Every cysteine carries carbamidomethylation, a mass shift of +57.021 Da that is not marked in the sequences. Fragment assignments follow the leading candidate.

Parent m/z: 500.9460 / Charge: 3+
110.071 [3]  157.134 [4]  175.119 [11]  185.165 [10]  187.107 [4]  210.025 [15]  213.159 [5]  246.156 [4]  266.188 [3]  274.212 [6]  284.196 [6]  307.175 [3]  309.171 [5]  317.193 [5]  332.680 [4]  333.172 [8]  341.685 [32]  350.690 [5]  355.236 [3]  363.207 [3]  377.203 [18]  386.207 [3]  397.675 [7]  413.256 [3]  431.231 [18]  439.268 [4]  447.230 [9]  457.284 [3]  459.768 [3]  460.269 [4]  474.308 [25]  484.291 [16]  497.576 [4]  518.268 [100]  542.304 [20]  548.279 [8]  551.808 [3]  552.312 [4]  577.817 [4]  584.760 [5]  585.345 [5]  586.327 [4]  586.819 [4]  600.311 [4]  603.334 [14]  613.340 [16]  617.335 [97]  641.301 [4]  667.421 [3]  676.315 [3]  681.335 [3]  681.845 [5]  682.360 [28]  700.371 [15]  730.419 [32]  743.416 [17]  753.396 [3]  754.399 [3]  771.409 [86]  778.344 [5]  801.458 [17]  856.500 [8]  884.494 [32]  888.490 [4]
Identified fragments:
| m/z | ion |
|---|---|
| 175.119 | y1 |
| 185.165 | IV-CO internal |
| 187.107 | VS internal |
| 213.159 | IV internal |
| 246.156 | y2 |
| 284.196 | AIV internal |
| 307.175 | b6^2+ |
| 309.171 | y6^2+ |
| 317.193 | y3 |
| 341.685 | b7-H2O^2+ |
| 350.690 | b7^2+ |
| 377.203 | b8-H2O^2+ |
| 386.207 | b8^2+ |
| 431.231 | y4 |
| 518.268 | y5 |
| 542.304 | b5 |
| 585.345 | a6 |
| 600.311 | y6-NH3 |
| 613.340 | b6 |
| 617.335 | y6 |
| 682.360 | b7-H2O |
| 700.371 | b7 |
| 730.419 | y7 |
| 743.416 | a8 |
| 753.396 | b8-H2O |
| 771.409 | b8 |
| 801.458 | y8 |
| 856.500 | a9 |
| 884.494 | b9 |
| 888.490 | y9 |
Interpretation: RITGNASAIVSNAAR, probability 0.99
Mods: none
Formula: C61H109N23O21
Precursor mass error: -0.4 ppm
Peptide ends: one end was not made by the enzyme
Residues the ladder does not order: R1-N5

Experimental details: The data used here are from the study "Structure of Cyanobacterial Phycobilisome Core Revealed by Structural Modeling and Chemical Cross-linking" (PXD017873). Source organism: Synechocystis sp. PCC 6803 substr. GT-S. Recorded for this sample: treatment: BS3 chemical cross-linking. The sample was digested using trypsin. The instrument used was Q Exactive HF.